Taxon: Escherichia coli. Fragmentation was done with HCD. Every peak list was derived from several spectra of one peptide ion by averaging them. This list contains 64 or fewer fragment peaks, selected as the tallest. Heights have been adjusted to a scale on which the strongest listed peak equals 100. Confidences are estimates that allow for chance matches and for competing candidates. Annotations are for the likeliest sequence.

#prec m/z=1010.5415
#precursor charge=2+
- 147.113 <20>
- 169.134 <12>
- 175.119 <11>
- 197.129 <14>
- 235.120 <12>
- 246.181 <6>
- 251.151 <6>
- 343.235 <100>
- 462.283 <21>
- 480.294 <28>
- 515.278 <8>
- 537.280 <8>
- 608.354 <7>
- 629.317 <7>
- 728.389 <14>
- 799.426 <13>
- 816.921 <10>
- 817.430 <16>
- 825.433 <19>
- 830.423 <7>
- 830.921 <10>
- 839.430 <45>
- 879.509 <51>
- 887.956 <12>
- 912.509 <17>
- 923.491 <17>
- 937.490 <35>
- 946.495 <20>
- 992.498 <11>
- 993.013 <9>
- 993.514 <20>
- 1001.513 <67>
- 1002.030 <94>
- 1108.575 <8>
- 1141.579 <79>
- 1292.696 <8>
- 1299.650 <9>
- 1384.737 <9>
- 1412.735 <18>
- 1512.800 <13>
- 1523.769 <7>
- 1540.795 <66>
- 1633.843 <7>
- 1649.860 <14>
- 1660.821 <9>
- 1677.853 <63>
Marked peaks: 147.11 (y(1)), 169.13 (internal-PV-CO), 197.13 (internal-PV), 235.12 (internal-HP), 246.18 (y(2)), 343.24 (y(3)), 462.28 (y(4)-H2O), 480.29 (y(4)), 515.28 (b(4)), 608.35 (y(5)), 629.32 (b(5)), 728.39 (b(6)), 799.43 (b(7)), 830.42 (b(15)-H2O++), 830.92 (b(15)-NH3++), 839.43 (b(15)++), 879.51 (y(8)), 887.96 (b(16)++), 912.51 (b(8)), 923.49 (y(17)-H2O++), 937.49 (b(17)++), 1002.03 (prec-NH3++), 1108.58 (y(10)), 1141.58 (b(10)), 1292.70 (y(12)), 1299.65 (b(12)), 1384.74 (a(13)), 1412.74 (b(13)), 1512.80 (a(14)), 1523.77 (b(14)-NH3), 1540.80 (b(14)), 1649.86 (a(15)), 1660.82 (b(15)-NH3), 1677.85 (b(15))
Proposed peptide: RNMINVALNN[+0.9840]GTLQHPVK
Confidence in the match: 99%
Alternatives: none found
Chemical formula: C86H146N28O26S
Matched intensity: 81%
Bonds covered: 12 of 17
Source protein: Small ribosomal subunit protein uS5 (rpsE, P0A7W1)
Location: 69-86
Organism: Escherichia coli